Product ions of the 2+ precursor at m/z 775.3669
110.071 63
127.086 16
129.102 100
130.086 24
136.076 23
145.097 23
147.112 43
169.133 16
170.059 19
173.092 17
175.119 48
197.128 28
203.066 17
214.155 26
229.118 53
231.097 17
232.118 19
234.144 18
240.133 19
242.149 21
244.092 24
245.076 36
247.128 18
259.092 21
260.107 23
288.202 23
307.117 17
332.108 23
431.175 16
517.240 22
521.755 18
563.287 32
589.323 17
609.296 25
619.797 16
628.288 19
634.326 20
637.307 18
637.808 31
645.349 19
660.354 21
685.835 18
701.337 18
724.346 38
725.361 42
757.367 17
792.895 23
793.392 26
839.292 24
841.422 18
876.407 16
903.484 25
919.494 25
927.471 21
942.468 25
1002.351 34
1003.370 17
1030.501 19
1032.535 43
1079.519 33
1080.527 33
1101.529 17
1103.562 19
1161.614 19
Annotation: 229.118 y2-H2O+ | 244.092 b3-H2O+ | 1030.501 b10+ | 247.128 y2+ | 701.337 b7+ | 1101.529 b11+ | 431.175 y4-H2O+
Peptide call: SSSPVDKESLASDEV, probability 90%
Calculated mass: 1548.7155 Da
Precursor mass error: +2.4 ppm
Intensity explained: 10%
Bond coverage: 4 of 14
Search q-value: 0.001
Taxon: Nasonia vitripennis
Stretches of unproven order: S1-K7, E8-L10, S12-D13, E14-V15
Probably mixed in: MQKEITALAPSTMK, charge 2, m/z 774.91; its peaks: 147.112 y1+ | 260.107 b2+ | 517.240 b4+ | 563.287 y5+ | 634.326 y6+ | 919.494 y9+ | 1161.614 y11+

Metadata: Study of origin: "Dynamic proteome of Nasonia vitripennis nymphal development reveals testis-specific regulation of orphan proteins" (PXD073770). In terms of species, the sample is from Nasonia vitripennis. Digestion protease: trypsin. Mass spectrometer: Q Exactive HF.